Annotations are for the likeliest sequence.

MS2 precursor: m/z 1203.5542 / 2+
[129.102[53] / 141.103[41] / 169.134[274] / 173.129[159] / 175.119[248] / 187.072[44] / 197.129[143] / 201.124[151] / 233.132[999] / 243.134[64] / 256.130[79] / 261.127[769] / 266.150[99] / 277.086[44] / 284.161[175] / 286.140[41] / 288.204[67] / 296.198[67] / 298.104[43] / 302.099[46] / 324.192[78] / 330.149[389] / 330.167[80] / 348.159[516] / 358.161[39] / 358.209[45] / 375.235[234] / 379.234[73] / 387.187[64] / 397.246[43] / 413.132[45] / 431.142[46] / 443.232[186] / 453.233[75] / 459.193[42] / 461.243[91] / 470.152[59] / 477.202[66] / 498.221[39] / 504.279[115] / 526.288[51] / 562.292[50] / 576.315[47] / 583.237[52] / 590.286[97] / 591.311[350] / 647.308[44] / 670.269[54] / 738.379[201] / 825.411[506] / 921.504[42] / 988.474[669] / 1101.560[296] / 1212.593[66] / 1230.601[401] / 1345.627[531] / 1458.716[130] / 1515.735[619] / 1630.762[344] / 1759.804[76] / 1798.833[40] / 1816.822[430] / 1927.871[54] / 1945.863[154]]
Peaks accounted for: 175.12 [y1]; 288.20 [y2]; 375.24 [y3]; 504.28 [y4]; 591.31 [y5]; 738.38 [y6]; 825.41 [y7]; 988.47 [y8]; 1101.56 [y9]; 1230.60 [y10]; 1345.63 [y11]; 1458.72 [y12]; 1515.74 [y13]; 1630.76 [y14]; 1759.80 [y15]; 1816.82 [y16]; 1945.86 [y17]; 261.13 [b2]; 348.16 [b3]; 461.24 [b4]; 590.29 [b5]; 647.31 [b6]; 358.21 [y3-NH3]; 1212.59 [y10-H2O]; 1927.87 [y17-H2O]; 197.13 [b2-CH4SO]; 284.16 [b3-CH4SO]; 330.15 [b3-H2O]; 397.25 [b4-CH4SO]; 443.23 [b4-H2O]; 526.29 [b5-CH4SO]; 233.13 [a2]; 562.29 [a5]; 173.13 [internal-IS-CO]; 187.07 [internal-EG]; 201.12 [internal-IS]; 243.13 [internal-LE]; 286.14 [internal-DGL]; 302.10 [internal-GED]; 330.17 [internal-SLE]; 358.16 [internal-LDE]; 387.19 [internal-SLEG]; 431.14 [internal-EGED]
Interpretation: M[Oxidation]ISLEGEDGLDEIYSFSESLR 0.99
PTMs: oxidation on M1
Formula: C103H160N24O40S
Backbone bonds with an ion: 19 of 20
Protein match: X-ray repair cross-complementing protein 5 (XRCC5, P13010)
Protein positions: 212-232
Protein's organism: Homo sapiens
Neutral mass: 2405.094 Da

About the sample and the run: Sample origin: Homo sapiens. Sample details: clinical group: histologically normal; time: fetal; material: liver; extract: basic reversed-phase peptide fractionation; method: basic reversed-phase fractionation, LTQ Orbitrap Elite; fraction: 24. The method of fragmentation was HCD.